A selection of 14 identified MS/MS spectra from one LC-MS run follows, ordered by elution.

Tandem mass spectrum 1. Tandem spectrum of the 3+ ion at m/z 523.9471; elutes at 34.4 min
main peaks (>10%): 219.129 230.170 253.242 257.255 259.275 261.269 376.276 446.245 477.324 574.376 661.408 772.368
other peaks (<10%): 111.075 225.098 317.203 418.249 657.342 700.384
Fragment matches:
  225.098 HS internal
  230.170 tag ion
  317.203 b1+
  376.276 y1+
  418.249 a2+
  446.245 b2+
  477.324 y2+
  574.376 y3+
  657.342 b5+
  661.408 y4+
  772.368 b6+
Hits:
- (tmt)-SEPGGDHSPTK(tmt) (0.99)
Monoisotopic mass: 1568.8200 Da | Stretches of unproven order: P3-G5

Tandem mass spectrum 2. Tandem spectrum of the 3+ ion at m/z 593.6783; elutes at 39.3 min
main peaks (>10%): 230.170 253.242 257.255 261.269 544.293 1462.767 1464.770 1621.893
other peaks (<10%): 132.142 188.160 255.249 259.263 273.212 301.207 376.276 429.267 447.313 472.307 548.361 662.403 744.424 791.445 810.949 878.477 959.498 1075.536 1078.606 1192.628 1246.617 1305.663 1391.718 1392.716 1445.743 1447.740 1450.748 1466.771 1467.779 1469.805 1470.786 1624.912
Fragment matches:
  230.170 tag ion
  273.212 a1+
  301.207 b1+
  376.276 y1+
  429.267 b2+
  447.313 y2+
  544.293 b3+
  548.361 y3+
  662.403 y4+
  791.445 y5+
  878.477 y6+
Hits:
- (tmt)-AQDK(tmt)SENTAK(tmt) (0.90)
Monoisotopic mass: 1778.0143 Da | Stretches of unproven order: none

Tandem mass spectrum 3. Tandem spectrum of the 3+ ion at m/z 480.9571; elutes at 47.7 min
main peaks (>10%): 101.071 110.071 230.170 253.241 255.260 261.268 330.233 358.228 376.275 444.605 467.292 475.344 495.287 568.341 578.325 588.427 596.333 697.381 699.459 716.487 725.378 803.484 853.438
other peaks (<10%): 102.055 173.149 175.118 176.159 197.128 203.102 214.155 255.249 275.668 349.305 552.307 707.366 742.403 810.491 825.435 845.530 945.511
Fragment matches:
  101.071 Imm-Q
  102.055 Imm-E
  110.071 Imm-H
  230.170 tag ion
  330.233 a1+
  358.228 b1+
  376.275 y1+
  467.292 a2+
  475.344 y2+
  495.287 b2+
  568.341 a3+
  578.325 b3-H2O+
  588.427 y3+
  596.333 b3+
  697.381 a4+
  699.459 y4-NH3+
  707.366 b4-H2O+
  716.487 y4+
  725.378 b4+
  825.435 a5+
  845.530 y5+
  853.438 b5+
Hits:
- (tmt)-QHTEQLVK(tmt) (0.99)
Monoisotopic mass: 1439.8502 Da | Stretches of unproven order: none

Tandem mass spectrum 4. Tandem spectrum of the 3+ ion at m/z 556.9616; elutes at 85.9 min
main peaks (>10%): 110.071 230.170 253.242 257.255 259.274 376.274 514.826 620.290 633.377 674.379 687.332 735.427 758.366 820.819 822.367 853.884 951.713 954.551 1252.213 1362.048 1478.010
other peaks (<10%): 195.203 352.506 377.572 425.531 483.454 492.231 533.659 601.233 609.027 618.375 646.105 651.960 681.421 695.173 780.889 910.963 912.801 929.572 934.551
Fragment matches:
  230.170 tag ion
  376.274 y1+
  492.231 b2+
  620.290 b3+
  633.377 y3+
  687.332 b4-CH4SO+
  758.366 b5-CH4SO+
  822.367 b5+
Hits:
- (tmt)-DM(ox)QMAITQEK(tmt) (0.98)
Monoisotopic mass: 1667.8628 Da | Stretches of unproven order: D1-M2, M4-A5, I6-T7, Q8-E9

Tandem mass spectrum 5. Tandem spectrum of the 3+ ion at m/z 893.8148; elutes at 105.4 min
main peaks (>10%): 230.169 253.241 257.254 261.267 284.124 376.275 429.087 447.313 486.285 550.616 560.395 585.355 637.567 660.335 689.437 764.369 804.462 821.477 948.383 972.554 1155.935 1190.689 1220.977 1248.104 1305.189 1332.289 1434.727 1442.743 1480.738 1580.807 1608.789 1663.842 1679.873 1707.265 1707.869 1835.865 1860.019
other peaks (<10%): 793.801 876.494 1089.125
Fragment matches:
  230.169 tag ion
  284.124 PAD internal
  376.275 y1+
  447.313 y2+
  486.285 b4+
  560.395 y3+
  585.355 b5+
  689.437 y4+
  804.462 y5+
  821.477 b7-NH3+
  972.554 y7+
  1442.743 y12+
  1480.738 b15+
  1580.807 a16+
  1608.789 b16+
  1679.873 a17+
  1707.869 b17+
Hits:
- (tmt)-GGAAVPRPGMGGGEGQVPADELAK(tmt) (0.90)
Monoisotopic mass: 2678.4216 Da | Stretches of unproven order: G1-A4, P6-G12, G13-G15, P18-A19

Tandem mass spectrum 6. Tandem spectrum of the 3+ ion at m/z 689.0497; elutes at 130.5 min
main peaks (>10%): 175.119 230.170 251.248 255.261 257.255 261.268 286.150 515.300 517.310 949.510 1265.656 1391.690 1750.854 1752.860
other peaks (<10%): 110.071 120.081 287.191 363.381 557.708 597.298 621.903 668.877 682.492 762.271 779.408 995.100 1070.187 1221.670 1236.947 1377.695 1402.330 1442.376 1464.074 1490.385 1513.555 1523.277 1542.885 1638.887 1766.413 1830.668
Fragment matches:
  120.081 Imm-F
  175.119 y1+
  230.170 tag ion
  286.150 y2-NH3+
  287.191 b1+
  515.300 b3+
  517.310 y4+
  779.408 y6+
  949.510 y8+
Hits:
- (tmt)-GIDEK(tmt)DGLFDTIQR (0.90)
Monoisotopic mass: 2064.1257 Da | Stretches of unproven order: I2-D3, E4-D6, G7-L8, F9-D10, T11-Q13

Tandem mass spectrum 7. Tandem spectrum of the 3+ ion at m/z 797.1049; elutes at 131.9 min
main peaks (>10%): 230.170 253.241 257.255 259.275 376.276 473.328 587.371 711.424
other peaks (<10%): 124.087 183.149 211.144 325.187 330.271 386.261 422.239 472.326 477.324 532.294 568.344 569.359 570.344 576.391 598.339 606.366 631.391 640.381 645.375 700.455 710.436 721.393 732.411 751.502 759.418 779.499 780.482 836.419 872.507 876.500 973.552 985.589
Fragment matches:
  230.170 tag ion
  376.276 y1+
  477.324 y2+
  532.294 b3+
  576.391 y3+
  645.375 b4+
  759.418 b5+
  872.507 b6+
  876.500 y6+
  973.552 y7+
  985.589 b7+
Hits:
- (tmt)-QSSLNLLESSQPGDQVTK(tmt) (0.90)
Monoisotopic mass: 2388.2902 Da | Stretches of unproven order: Q1-S3, E8-Q11, G13-Q15

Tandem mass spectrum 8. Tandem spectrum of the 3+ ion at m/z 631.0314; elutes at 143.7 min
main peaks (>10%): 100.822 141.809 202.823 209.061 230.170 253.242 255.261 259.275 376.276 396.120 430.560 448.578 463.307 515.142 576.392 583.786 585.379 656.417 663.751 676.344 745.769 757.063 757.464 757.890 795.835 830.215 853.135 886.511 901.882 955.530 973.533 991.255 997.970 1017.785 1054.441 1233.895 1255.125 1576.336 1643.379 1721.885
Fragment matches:
  230.170 tag ion
  376.276 y1+
  463.307 y2+
  576.392 y3+
  585.379 b3+
  656.417 b4+
  757.464 b5+
  886.511 b6+
  955.530 b7-H2O+
  973.533 b7+
Hits:
- (tmt)-LIEATESVNELSK(tmt) (0.99)
Monoisotopic mass: 1890.0716 Da | Stretches of unproven order: L1-E3, V8-E10

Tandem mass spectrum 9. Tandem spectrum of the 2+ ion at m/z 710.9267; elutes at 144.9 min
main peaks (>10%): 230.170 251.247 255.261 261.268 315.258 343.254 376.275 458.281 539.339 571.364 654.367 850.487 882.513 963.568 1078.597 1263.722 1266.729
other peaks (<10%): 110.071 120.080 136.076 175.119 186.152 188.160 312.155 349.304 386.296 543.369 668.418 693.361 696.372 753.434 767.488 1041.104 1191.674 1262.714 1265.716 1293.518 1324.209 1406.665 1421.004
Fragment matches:
  136.076 Imm-Y
  230.170 tag ion
  312.155 PVD internal
  315.258 a1+
  343.254 b1+
  376.275 y1+
  458.281 b2+
  539.339 y2+
  543.369 a3+
  571.364 b3+
  654.367 y3+
  668.418 b4+
  753.434 y4+
  767.488 b5+
  850.487 y5+
  882.513 b6+
  963.568 y6+
  1078.597 y7+
Hits:
- (tmt)-LDLPVDYK(tmt) (0.99)
Monoisotopic mass: 1419.8379 Da | Stretches of unproven order: none

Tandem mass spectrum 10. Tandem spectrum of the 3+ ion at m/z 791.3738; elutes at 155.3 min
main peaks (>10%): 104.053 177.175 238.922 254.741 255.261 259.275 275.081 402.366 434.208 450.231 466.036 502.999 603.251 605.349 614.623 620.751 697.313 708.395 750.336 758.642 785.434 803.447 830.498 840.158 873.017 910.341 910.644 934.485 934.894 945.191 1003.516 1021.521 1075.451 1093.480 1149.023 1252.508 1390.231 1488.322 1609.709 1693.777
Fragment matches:
  104.053 Imm-M
  275.081 C(cam)N internal
  450.231 y4+
  605.349 b3+
  750.336 y7+
  785.434 b5-H2O+
  803.447 b5+
  934.485 b6+
  1003.516 b7-H2O+
  1021.521 b7+
  1075.451 y10-NH3+
  1252.508 y11+
Hits:
- (tmt)-IFDPTMSVC(cam)NVENADSSTR (0.90)
Monoisotopic mass: 2371.0987 Da | Stretches of unproven order: I1-D3, P4-T5, C9-E12, N13-D15, S16-R19

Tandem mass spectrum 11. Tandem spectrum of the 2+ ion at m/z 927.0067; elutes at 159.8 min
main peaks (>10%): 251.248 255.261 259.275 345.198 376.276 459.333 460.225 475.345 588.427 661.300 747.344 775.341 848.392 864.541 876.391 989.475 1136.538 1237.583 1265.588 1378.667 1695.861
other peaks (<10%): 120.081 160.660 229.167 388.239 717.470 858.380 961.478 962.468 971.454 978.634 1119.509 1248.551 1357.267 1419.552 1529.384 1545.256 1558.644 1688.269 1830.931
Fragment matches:
  120.081 Imm-F
  345.198 b1+
  376.276 y1+
  460.225 b2+
  475.345 y2+
  588.427 y3+
  661.300 b4+
  717.470 y4+
  747.344 a5+
  775.341 b5+
  848.392 a6+
  858.380 b6-H2O+
  864.541 y5+
  876.391 b6+
  961.478 a7+
  989.475 b7+
  1119.509 b8-NH3+
  1136.538 b8+
  1248.551 b9-NH3+
  1265.588 b9+
  1378.667 b10+
Hits:
- (tmt)-DDSNNTLFEIVK(tmt) (0.99)
Monoisotopic mass: 1851.9984 Da | Stretches of unproven order: S3-N4

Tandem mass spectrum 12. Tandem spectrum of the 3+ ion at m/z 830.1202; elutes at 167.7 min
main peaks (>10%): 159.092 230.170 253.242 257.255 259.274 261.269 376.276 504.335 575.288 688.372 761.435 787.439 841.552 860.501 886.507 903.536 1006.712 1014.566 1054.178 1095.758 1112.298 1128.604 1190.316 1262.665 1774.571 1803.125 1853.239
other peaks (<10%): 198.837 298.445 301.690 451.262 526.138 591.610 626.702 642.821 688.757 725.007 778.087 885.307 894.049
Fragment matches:
  159.092 Imm-W
  230.170 tag ion
  376.276 y1+
  504.335 y2+
  575.288 b3+
  688.372 b4+
  761.435 y4+
  787.439 b5+
  860.501 y5+
  886.507 b6+
  1014.566 b7+
  1128.604 b8+
Hits:
- (tmt)-ESELVVQNVNTWVQEQK(tmt) (0.99)
Monoisotopic mass: 2487.3375 Da | Stretches of unproven order: E1-E3, V9-W12, Q14-E15

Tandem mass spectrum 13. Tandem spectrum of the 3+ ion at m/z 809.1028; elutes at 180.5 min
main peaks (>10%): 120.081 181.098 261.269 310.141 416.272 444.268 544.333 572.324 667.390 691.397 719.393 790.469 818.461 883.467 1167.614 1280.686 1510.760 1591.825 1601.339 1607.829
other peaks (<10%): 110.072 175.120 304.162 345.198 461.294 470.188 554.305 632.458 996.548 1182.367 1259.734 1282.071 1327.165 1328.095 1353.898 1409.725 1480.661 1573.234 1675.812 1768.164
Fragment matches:
  110.072 Imm-H
  120.081 Imm-F
  175.120 y1+
  304.162 y2+
  345.198 b1+
  416.272 a2+
  444.268 b2+
  544.333 a3+
  554.305 y4+
  572.324 b3+
  667.390 y5+
  691.397 a4+
  719.393 b4+
  790.469 a5+
  818.461 b5+
  883.467 y7+
  996.548 y8+
  1167.614 y10+
  1280.686 y11+
  1607.829 y14+
Hits:
- (tmt)-DVQFVPTELGNITDLHLER (0.99)
Monoisotopic mass: 2424.2852 Da | Stretches of unproven order: P6-E8, G10-N11, T13-D14, H16-L17

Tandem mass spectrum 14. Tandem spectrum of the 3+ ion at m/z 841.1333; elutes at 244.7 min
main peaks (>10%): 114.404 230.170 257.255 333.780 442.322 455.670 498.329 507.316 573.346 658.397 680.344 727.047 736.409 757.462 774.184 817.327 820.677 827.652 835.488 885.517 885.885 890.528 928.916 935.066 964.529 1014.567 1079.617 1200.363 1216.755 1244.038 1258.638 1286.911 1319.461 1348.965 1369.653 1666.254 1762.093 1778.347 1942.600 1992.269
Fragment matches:
  230.170 tag ion
  442.322 b2+
  507.316 y2+
  658.397 b4+
  727.047 y17+++
  757.462 b5+
  835.488 y5+
  885.517 b6+
  964.529 y6+
  1014.567 b7+
Hits:
- (tmt)-LVSEVQEITETVESLQMK(tmt) (0.90)
Monoisotopic mass: 2520.3763 Da | Stretches of unproven order: S3-E4, I8-V12, S14-Q16, M17-K18

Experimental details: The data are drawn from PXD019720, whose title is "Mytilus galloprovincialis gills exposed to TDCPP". Biological source: Mytilus galloprovincialis. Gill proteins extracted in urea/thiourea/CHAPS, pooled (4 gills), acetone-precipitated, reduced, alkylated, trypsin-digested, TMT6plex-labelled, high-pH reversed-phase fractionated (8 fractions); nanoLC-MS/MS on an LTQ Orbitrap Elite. Sample details: run type: fraction series; material: gills; mixed conditions: control, solvent control (acetone) and TDCPP 10 µg/L at 7 and 28 days; extract: high pH reversed-phase peptide fraction; fraction: fraction 4. Cleaved with trypsin. The data come from LTQ Orbitrap Elite.